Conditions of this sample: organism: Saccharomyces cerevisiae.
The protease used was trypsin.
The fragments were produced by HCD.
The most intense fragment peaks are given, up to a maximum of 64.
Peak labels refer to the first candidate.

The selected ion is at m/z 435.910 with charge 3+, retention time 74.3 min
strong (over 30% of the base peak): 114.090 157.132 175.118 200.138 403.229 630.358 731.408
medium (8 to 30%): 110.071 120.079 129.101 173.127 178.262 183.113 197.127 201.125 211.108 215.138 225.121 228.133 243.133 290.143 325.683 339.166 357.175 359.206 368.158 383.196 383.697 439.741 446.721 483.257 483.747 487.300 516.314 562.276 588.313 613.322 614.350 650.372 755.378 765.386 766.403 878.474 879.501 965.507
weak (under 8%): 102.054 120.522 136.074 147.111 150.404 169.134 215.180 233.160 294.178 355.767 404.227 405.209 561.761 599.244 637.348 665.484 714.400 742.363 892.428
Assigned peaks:
175.118: y1
359.206: y3
487.300: y4
650.372: y5
325.683: y5^2
765.386: y6
383.196: y6^2
878.474: y7
439.741: y7^2
965.507: y8
483.257: y8^2
228.133: b2
588.313: y10-NH3^2
211.108: b2-NH3
200.138: a2
136.074: imm Y
ID: INISIDYKPSR
Confidence: 0.99
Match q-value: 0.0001
Neutral mass: 1304.708 Da